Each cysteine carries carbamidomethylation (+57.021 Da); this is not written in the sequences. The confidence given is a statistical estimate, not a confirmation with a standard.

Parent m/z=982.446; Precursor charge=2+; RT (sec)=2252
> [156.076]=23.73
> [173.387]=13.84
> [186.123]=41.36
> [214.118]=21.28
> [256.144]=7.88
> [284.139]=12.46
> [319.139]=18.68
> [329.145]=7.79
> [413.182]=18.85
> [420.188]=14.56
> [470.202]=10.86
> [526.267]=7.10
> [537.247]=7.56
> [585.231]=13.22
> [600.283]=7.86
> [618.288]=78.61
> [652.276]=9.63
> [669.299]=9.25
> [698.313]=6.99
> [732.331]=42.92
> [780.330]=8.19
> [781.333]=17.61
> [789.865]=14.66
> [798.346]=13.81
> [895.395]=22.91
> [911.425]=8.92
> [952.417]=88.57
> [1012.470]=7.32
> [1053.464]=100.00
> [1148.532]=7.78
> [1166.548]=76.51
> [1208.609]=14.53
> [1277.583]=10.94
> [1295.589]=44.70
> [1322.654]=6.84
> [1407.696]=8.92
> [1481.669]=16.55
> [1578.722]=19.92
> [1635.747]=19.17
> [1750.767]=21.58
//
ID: NVDGPWELTGYNPTTYH
Probability correct: 0.99
Other possibilities: none
PTMs: none
Calculated mass: 1962.8748 Da
Explained intensity: 90%
Cleavages seen: 14 of 16
Protein: Bacterial extracellular solute-binding protein (FEAC_15970, A0A0D8FTR0)
Location: 276-292
Taxon: Ferrimicrobium acidiphilum
Measured neutral mass: 1962.877 Da
Stretches of unproven order: N1-V2, P13-T14
Ion assignments: 156.076 is y1; 186.123 is a2; 214.118 is b2; 256.144 is int PW-CO; 284.139 is int PW; 319.139 is y2; 329.145 is b3; 413.182 is int PWE; 420.188 is y3; 470.202 is int GPWE; 526.267 is int PWEL; 600.283 is y5-H2O; 618.288 is y5; 652.276 is b6-NH3; 669.299 is b6; 732.331 is y6; 780.330 is b7-H2O; 789.865 is y13(2+); 798.346 is b7; 895.395 is y7; 911.425 is b8; 952.417 is y8; 1012.470 is b9; 1053.464 is y9; 1148.532 is y10-H2O; 1166.548 is y10; 1277.583 is y11-H2O; 1295.589 is y11; 1481.669 is y12; 1578.722 is y13; 1635.747 is y14; 1750.767 is y15

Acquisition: Material from Ferrimicrobium acidiphilum DSM 19497 was analysed. Recorded for this sample: run type: fraction series; strain: DSM 19497; material: cells; fraction: basic reverse phase fraction 10. Peptides were generated by digestion with trypsin. For these measurements the instrument was Orbitrap Fusion and fragmentation was done by HCD.